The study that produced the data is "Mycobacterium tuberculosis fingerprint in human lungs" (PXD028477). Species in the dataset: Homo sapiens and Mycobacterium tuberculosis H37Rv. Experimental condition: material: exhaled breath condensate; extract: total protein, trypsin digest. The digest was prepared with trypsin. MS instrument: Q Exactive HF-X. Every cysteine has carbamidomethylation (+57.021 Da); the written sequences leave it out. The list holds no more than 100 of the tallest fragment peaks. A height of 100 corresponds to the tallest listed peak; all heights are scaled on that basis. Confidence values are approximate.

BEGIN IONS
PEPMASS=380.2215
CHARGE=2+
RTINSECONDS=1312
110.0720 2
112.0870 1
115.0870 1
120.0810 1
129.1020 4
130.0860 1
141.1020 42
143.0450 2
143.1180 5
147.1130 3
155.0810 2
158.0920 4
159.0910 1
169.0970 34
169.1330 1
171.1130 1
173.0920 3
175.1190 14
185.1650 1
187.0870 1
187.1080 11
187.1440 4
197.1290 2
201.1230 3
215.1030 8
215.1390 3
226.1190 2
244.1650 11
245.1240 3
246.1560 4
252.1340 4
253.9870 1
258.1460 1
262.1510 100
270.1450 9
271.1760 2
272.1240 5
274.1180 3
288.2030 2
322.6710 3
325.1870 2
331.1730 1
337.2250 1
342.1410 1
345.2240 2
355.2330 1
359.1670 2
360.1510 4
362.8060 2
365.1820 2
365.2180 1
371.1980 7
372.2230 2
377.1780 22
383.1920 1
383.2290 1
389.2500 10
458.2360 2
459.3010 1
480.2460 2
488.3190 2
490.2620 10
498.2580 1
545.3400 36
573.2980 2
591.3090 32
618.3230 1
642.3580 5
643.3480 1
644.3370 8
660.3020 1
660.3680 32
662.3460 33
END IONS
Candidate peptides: {"VDGVTLR": "99%"}
PTMs: none | Chemical formula: C32H58N10O11 | Precursor error: -0.3 ppm | Bond coverage: 6 of 6 | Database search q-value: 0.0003 | Residues whose order the peaks leave open: none
Peak identities:
ion	m/z
y1	175.1190
y2	288.2030
y3	389.2500
y4	488.3190
y5	545.3400
y6	660.3680
b2	215.1030
b3	272.1240
y1-NH3	158.0920
y2-NH3	271.1760
y3-NH3	372.2230
y6-H2O	642.3580
a2	187.1080
int GVT	258.1460
immonium R-NH3	112.0870